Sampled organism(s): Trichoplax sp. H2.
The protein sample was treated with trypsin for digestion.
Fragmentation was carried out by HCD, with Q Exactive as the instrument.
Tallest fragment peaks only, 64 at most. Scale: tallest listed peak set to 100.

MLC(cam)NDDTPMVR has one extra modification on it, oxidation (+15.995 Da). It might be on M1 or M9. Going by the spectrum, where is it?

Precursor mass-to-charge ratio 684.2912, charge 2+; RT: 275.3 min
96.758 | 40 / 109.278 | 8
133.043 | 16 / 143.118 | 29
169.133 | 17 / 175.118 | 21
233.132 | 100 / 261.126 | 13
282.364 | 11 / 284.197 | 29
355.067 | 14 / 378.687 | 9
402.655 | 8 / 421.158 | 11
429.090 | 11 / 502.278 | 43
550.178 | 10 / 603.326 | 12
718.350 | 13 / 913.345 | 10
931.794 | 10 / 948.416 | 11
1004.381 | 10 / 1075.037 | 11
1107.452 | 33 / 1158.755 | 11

The ions b(2) at 261.126, y(4) at 502.278 and y(9) at 1107.452 fit M1 and not M9. The modification is on M1: M(ox)LC(cam)NDDTPMVR.

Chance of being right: 0.99
Labelled peaks:
175.118	y(1)
502.278	y(4)
603.326	y(5)
718.350	y(6)
1107.452	y(9)
261.126	b(2)
421.158	b(3)
233.132	a(2)
133.043	C(cam) immonium